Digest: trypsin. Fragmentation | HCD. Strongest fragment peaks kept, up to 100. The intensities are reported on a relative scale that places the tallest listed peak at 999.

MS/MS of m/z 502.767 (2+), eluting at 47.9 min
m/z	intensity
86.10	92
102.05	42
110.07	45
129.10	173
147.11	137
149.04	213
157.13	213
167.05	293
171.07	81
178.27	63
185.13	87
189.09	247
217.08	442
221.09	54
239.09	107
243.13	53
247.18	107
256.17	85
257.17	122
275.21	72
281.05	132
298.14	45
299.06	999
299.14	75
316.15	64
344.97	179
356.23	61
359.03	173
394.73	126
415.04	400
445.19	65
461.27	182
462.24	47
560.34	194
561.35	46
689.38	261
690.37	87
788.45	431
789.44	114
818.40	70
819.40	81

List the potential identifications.
SEVEVGEKK
ID confidence: almost certain

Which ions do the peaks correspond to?
217.08,b2
788.45,y7
689.38,y6
189.09,a2
560.34,y5
461.27,y4
129.10,y1-H2O
147.11,y1
394.73,y7²⁺
275.21,y2
445.19,b4
316.15,b3
298.14,b3-H2O
102.05,E immonium

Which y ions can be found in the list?
y1, y2, y4, y5, y6 and y7.